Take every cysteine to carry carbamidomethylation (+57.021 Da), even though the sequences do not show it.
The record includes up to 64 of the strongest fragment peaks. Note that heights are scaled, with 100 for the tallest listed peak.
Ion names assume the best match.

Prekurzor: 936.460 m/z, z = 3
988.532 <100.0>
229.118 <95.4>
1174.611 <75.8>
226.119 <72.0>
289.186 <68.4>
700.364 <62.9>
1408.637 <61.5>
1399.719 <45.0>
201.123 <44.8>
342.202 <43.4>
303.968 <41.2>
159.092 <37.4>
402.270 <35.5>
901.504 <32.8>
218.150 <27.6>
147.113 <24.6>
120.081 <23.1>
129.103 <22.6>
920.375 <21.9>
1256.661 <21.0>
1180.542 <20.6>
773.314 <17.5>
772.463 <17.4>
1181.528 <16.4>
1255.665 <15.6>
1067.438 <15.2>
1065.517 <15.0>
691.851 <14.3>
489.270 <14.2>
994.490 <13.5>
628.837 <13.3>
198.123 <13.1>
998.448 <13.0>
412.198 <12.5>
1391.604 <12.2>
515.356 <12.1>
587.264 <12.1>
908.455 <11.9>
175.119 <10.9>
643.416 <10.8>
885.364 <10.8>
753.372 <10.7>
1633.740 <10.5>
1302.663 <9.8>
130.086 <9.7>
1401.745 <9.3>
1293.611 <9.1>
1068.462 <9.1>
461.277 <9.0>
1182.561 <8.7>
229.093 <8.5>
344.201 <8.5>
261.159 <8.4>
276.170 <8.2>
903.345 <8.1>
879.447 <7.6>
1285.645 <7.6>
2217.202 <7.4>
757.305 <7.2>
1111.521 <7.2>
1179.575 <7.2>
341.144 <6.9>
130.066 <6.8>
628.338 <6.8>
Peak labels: y1 +K at 147.11 | y2 +A at 218.15 | y3 +A at 289.19 | y4 +I at 402.27 | y5 +L at 515.36 | y6 +Q at 643.42 | y7 +E at 772.46 | y8 +E at 901.50 | y9 +S at 988.53 | y10 +W at 1174.61 | y11 +Q at 1302.66 | y12 +P at 1399.72 | y12++ at 700.36 | b2 +VE at 229.12 | b3 +L at 342.20 | b4 +F at 489.27 | b8 at 994.49 | b9 +A at 1065.52 | b10 +N at 1179.58 | b11 +N at 1293.61 | b12 +D at 1408.64 | b14 +PQ at 1633.74 | y1-H2O at 129.10 | y1-NH3 at 130.09 | y11-NH3 at 1285.65 | y12-NH3++ at 691.85 | b12-NH3 at 1391.60 | a2 at 201.12 | a4 at 461.28 | internal-PQ-CO at 198.12 | internal-PQ at 226.12 | internal-NN at 229.09 | internal-LF at 261.16 | internal-FK at 276.17 | internal-DPQ at 341.14 | internal-PQW at 412.20 | imm(F) at 120.08 | imm(W) at 159.09
ID: VELFFKDDANNDPQWSEEQLIAAK
Chance of being right: 99%
Lower-ranked matches: nothing close
Modified residues: none | Calculated mass: 2806.3450 Da | Share of listed intensity explained: 77% | Cleavages seen: 19 of 23 | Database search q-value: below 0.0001 | Protein's organism: Homo sapiens | Observed mass: 2806.358 Da | Residues the ladder does not order: V1-E2, F5-D8

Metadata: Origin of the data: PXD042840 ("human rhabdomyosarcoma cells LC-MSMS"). The sample originates from Homo sapiens. The sample: run type: blank. Protein digestion was performed with trypsin. Acquisition details: instrument Q Exactive HF, fragmentation HCD.